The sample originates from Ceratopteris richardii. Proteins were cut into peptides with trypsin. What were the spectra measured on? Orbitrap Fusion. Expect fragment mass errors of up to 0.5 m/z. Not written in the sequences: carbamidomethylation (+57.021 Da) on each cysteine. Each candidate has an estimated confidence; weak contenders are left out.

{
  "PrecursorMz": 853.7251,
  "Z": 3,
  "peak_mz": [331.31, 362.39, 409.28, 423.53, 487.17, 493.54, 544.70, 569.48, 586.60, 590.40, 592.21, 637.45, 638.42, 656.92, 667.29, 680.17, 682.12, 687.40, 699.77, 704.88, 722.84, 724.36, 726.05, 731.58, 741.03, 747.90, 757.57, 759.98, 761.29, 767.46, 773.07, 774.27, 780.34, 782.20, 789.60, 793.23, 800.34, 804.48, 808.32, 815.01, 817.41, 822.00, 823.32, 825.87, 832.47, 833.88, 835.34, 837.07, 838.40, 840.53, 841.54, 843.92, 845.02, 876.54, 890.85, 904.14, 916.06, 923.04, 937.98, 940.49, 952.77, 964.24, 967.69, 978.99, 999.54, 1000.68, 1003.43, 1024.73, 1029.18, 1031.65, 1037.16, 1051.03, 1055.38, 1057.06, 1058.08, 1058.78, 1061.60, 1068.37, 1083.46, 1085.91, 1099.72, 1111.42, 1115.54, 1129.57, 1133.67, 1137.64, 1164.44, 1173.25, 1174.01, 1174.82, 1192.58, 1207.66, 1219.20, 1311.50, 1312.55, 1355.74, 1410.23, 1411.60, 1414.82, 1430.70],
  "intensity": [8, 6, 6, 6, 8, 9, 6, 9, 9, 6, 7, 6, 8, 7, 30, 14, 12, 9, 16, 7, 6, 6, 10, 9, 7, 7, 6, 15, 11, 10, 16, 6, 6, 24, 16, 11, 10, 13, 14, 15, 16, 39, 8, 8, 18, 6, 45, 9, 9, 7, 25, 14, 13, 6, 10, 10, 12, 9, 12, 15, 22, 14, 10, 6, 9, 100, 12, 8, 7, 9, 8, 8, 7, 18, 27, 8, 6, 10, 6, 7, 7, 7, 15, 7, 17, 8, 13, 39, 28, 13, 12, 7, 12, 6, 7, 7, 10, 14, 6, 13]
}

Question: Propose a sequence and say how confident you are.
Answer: LTDDDPGAAQNTSGANTHLPSSDFK (99%)

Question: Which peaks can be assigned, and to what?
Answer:
409.28,y3
637.45,y12++
680.17,y6
731.58,y14++
793.23,y7
838.40,b9-H2O
940.49,b19++
1000.68,y20++
1031.65,y9
1058.08,y21++
1115.54,y22++
1133.67,b23++
1173.25,y23++